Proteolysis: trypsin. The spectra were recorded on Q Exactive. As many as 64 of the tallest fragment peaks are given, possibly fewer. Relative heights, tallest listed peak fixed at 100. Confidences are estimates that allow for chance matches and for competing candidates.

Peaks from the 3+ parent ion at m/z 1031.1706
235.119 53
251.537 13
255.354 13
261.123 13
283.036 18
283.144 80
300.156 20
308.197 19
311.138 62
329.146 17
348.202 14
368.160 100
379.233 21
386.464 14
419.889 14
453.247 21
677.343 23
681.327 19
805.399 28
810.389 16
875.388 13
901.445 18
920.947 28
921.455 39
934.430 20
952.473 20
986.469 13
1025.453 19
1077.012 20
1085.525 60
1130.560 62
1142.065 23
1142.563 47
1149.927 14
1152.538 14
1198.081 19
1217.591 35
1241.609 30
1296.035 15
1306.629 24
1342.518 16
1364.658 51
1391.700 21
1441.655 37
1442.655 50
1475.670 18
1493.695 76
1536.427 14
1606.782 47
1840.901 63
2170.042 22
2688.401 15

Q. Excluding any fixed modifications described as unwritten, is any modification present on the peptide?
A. None.

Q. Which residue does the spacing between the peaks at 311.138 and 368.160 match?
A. The separation is 57.022, consistent with glycine (G) at residue mass 57.021.

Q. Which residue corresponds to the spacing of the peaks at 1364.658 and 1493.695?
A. The gap amounts to 129.037; the matching residue is glutamate (E) at residue mass 129.043.

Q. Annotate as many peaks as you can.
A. y7 = 805.40, y8 +E = 934.43, y10 +PV = 1130.56, y11 +S = 1217.59, y12 +F = 1364.66, y13 +E = 1493.70, y14 +I = 1606.78, y16 +PH = 1840.90, y16^2 = 920.95, y17^2 +M = 986.47, y19 +PT = 2170.04, y19^2 = 1085.53, y20^2 +L = 1142.07, y22^2 +AQ = 1241.61, b2 +YF = 311.14, b3 +G = 368.16, b6 +LEA = 681.33, y13-H2O = 1475.67, y19-NH3^2 = 1077.01, a2 = 283.14, int(PH) = 235.12, int(GLE) = 300.16, int(EAQ) = 329.15, int(PHI) = 348.20, int(PTMPHI) = 677.34, y16^2 13C = 921.46, y20^2 13C = 1142.56

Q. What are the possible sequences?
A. YFGLEAQLPTMPHIEFSPVESWNSGVR (confidence 99%)

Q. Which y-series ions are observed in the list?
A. y7, y8, y10, y11, y12, y13, y14, y16, y17, y19, y20 and y22.

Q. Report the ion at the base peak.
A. m/z 368.160 is labelled b3, which refers to the first 3 residues (YFG), charge 1+.

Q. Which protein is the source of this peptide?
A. MICOS complex subunit MIC13 (MICOS13, A0A671UK16), residues 58 to 84.

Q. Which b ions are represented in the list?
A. b2, b3 and b6.